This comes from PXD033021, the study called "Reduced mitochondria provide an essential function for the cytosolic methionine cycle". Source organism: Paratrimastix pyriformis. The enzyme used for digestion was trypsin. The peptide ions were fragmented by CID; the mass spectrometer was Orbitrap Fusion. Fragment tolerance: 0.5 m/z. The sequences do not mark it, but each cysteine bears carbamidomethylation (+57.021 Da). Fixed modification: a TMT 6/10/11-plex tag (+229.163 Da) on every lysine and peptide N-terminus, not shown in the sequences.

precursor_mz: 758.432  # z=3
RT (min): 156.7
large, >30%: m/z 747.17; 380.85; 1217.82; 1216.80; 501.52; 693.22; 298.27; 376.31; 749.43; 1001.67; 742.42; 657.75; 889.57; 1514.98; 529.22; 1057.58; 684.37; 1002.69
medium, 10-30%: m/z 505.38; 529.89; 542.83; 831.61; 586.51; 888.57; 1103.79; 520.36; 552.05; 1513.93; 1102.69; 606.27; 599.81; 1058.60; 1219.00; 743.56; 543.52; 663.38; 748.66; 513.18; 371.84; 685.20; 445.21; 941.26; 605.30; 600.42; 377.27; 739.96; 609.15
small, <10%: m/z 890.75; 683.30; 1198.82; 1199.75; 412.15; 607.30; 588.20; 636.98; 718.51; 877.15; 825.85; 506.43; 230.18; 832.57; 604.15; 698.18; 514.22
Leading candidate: ILDFLGITNPAEPGTEK
Probability correct: 0.99
Formula: C98[13C]8H171N21[15N]2O31 | Monoisotopic mass: 2272.2720 Da | Cleavages seen: 13 of 16 | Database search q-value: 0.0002 | Taxon: Paratrimastix pyriformis | Measured neutral mass: 2272.274 Da | Order taken from the database: I1-F4
Interpreted peaks: 376.31 y1; 377.27 y1 isotope; 380.85 y5^2; 445.21 y6^2 or b6^2; 501.52 b7^2; 505.38 y2; 506.43 y2 isotope; 520.36 y8-H2O^2; 529.22 y8^2; 542.83 b8-H2O^2; 552.05 b8^2; 586.51 y9^2; 599.81 b9-H2O^2; 606.27 y3; 607.30 y3 isotope; 609.15 b9^2; 636.98 y10^2; 657.75 b10^2; 663.38 y4; 693.22 b11^2 or y11^2; 718.51 b4; 748.66 b12-H2O^2; 831.61 b5; 832.57 b5 isotope; 888.57 b6; 889.57 y6; 890.75 y6 isotope; 1001.67 b7; 1002.69 b7 isotope; 1057.58 y8; 1058.60 y8 isotope; 1102.69 b8; 1198.82 b9-H2O; 1216.80 b9; 1513.93 b12